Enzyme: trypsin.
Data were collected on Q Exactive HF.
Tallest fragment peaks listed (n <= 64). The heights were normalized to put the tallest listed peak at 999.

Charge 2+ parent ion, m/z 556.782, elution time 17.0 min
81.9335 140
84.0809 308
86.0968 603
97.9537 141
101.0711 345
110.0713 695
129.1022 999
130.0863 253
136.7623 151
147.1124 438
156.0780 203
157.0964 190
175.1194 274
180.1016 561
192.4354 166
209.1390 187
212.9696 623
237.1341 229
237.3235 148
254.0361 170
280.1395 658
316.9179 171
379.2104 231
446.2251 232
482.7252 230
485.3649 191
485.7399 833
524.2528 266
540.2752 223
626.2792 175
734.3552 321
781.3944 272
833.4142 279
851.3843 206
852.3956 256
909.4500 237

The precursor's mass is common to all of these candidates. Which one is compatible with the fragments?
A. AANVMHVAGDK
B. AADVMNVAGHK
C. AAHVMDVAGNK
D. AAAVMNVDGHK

Answer: C
Matched ions (b and y): 2 for A, 2 for B, 7 for C and 2 for D.

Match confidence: 98%
Explained peaks:
mz,ion
84.0809,immonium K-NH3
110.0713,immonium H
129.1022,y1-H2O
130.0863,y1-NH3
147.1124,y1
280.1395,b3
379.2104,b4
485.7399,y9(2+)
734.3552,y7
833.4142,y8
852.3956,b9